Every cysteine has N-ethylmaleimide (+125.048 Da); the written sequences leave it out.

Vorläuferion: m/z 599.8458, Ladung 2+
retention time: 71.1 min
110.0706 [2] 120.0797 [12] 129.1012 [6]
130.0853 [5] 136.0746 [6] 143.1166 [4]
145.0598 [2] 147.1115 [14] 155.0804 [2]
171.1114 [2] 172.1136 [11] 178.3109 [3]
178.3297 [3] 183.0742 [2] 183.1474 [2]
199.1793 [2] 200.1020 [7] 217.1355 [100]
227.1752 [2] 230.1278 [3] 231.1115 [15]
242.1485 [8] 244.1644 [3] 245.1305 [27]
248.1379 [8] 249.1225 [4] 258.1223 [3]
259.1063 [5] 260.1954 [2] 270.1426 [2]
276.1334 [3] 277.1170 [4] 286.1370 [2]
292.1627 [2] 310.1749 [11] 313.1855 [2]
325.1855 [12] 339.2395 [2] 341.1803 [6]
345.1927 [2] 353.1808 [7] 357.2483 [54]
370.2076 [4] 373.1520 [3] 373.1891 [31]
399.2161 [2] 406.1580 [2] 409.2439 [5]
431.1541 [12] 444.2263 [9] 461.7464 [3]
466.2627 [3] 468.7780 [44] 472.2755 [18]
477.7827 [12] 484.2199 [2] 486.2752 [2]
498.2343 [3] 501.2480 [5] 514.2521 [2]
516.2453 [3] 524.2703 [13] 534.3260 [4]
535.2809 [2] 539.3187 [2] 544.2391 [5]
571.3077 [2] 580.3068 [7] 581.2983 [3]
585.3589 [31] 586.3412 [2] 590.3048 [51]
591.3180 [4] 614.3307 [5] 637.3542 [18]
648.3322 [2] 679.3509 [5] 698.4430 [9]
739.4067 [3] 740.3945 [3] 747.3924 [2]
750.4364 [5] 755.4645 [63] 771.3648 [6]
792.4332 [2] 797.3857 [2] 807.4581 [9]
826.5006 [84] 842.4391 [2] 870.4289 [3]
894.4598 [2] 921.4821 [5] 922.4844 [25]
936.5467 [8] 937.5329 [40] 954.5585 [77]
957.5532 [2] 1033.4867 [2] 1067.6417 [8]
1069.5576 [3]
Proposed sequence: MIQAGILDPLK
Match confidence: 99%
Chemical formula: C54H95N13O15S
Error: -1.7 ppm
Matched intensity: 66%
Backbone bonds with an ion: 10 of 10
Order taken from the database: none
Ion assignments: 217.14 is a2, 826.50 is y8, 954.56 is y9, 755.46 is y7, 357.25 is y3, 468.78 is y9-H2O^2, 937.53 is y9-NH3, 585.36 is y5, 373.19 is b3, 245.13 is b2, 472.28 is y4, 147.11 is y1, 477.78 is y9^2, 698.44 is y6, 444.23 is b4, 242.15 is int IQ, 1067.64 is y10, 936.55 is y9-H2O, 200.10 is int QA, 129.10 is y1-H2O, 501.25 is b5, 614.33 is b6, 130.09 is y1-NH3, 921.48 is b9-H2O, 143.12 is int GI-CO, 534.33 is y10^2, 370.21 is int IQAG, 260.20 is y2, 313.19 is int IQA, 842.44 is b8, 339.24 is y3-H2O, 345.19 is a3, 484.22 is b5-NH3, 199.18 is int IL-CO, 227.18 is int IL, 171.11 is int GI

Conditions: Organisms in this study: Yarrowia lipolytica and Rhodotorula toruloides. Conditions of this sample: strain: IFO0880; material: cells; method: label-free data-dependent acquisition, Orbitrap Fusion Lumos. The protease used was trypsin. Fragmentation type: HCD.